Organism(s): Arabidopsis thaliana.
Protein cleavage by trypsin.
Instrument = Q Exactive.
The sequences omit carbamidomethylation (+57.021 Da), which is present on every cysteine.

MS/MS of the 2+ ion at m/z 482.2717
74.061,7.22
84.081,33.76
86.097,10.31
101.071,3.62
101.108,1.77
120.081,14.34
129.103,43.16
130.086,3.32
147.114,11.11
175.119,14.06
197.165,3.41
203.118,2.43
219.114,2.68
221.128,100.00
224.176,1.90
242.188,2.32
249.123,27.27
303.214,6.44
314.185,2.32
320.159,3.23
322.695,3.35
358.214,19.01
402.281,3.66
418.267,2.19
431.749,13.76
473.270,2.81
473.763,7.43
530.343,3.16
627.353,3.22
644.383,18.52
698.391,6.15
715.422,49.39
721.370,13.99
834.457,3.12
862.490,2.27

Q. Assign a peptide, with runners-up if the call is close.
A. TFANQVKR - 99%

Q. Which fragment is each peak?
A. 74.061 = a1, 84.081 = imm. K-NH3, 101.071 = imm. Q, 101.108 = imm. K, 120.081 = imm. F, 175.119 = y1, 219.114 = int FA, 221.128 = a2, 249.123 = b2, 303.214 = y2, 314.185 = y5-NH3^2, 320.159 = b3, 322.695 = y5^2, 358.214 = y6^2, 402.281 = y3, 431.749 = y7^2, 473.270 = p-H2O^2, 473.763 = p-NH3^2, 530.343 = y4, 627.353 = y5-NH3, 644.383 = y5, 698.391 = y6-NH3, 715.422 = y6, 862.490 = y7

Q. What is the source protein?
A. V-type proton ATPase subunit a1 (VHA-a1, Q8RWZ7), residues 59 to 66; it is shared, with other genes numbering 3.

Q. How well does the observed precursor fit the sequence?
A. Compared with the calculated m/z (482.2722), the error amounts to -1.0 ppm.